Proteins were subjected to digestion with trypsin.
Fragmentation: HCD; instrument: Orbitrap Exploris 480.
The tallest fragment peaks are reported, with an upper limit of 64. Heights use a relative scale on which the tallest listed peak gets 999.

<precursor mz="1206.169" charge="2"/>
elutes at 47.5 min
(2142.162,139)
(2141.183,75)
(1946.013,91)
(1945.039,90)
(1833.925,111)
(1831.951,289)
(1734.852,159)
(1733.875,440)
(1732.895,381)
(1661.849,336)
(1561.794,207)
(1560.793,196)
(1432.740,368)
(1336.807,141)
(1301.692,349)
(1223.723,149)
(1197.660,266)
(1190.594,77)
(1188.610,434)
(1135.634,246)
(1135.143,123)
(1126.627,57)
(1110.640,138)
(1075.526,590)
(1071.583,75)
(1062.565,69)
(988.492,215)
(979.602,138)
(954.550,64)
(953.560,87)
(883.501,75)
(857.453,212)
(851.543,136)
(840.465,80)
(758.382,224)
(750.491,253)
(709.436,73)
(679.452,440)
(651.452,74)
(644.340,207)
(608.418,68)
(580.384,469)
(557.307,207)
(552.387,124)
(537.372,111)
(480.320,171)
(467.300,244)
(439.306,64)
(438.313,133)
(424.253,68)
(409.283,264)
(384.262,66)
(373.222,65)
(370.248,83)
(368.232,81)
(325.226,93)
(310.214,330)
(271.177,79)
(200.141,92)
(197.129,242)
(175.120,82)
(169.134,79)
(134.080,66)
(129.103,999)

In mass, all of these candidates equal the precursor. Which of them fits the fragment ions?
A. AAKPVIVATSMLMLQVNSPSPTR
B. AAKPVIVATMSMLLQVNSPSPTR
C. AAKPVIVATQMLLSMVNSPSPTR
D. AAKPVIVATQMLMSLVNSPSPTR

C
The matched b and y ions number 20 for A, 20 for B, 28 for C and 26 for D.

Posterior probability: 0.99
Interpreted peaks: 169.134: PV-CO internal, 175.120: y1, 197.129: PV internal, 200.141: AK internal, 271.177: b3, 310.214: PVI internal, 325.226: KPV internal, 368.232: b4, 373.222: y3, 409.283: PVIV internal, 438.313: KPVI internal, 439.306: a5, 467.300: b5, 480.320: PVIVA internal, 552.387: a6, 557.307: y5, 580.384: b6, 644.340: y6, 679.452: b7, 750.491: b8, 758.382: y7, 851.543: b9, 857.453: y8, 979.602: b10, 988.492: y9, 1062.565: y20-NH3^2+, 1075.526: y10, 1110.640: b11, 1126.627: y21-NH3^2+, 1135.143: y21^2+, 1188.610: y11, 1197.660: precursor-NH3^2+, 1223.723: b12, 1301.692: y12, 1336.807: b13, 1432.740: y13, 1560.793: y14, 1561.794: y14 13C, 1661.849: y15, 1732.895: y16, 1831.951: y17, 1945.039: y18